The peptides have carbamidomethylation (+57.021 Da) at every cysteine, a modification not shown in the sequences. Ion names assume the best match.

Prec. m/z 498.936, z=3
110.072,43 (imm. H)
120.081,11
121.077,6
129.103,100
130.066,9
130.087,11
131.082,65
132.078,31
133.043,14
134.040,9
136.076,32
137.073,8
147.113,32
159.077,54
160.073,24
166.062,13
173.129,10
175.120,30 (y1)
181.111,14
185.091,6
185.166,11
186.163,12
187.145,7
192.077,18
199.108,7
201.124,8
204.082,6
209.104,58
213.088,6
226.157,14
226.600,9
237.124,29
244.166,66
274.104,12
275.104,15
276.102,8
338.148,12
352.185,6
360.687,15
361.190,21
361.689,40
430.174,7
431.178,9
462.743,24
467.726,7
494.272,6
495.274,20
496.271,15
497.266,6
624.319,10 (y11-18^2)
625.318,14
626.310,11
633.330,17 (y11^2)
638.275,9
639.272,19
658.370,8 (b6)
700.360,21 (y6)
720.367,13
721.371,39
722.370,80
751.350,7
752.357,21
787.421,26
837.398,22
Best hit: TKVELSHPDAELR, 90%
Modifications: none | Bond coverage: 4 of 12 | Measured neutral mass: 1493.786 Da | Order not shown by the fragments: T1-K2, V3-S6, P8-L12

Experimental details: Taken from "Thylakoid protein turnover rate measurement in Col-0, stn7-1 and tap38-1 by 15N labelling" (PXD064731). Sample from Arabidopsis thaliana. Thylakoid proteins reduced (TCEP), alkylated (iodoacetamide), trypsin in-solution digest, C18 desalting; nano-LC (Ultimate 3000, PepMap C18) on Orbitrap Exploris 240 with a long acetonitrile gradient; 15N metabolic labelling for turnover. Recorded for this sample: strain: Col-0; genotype: wild type; treatment: 15N metabolic labelling. Proteolysis: trypsin. Mass spectrometer: Orbitrap Exploris 240. Fragmentation method: HCD.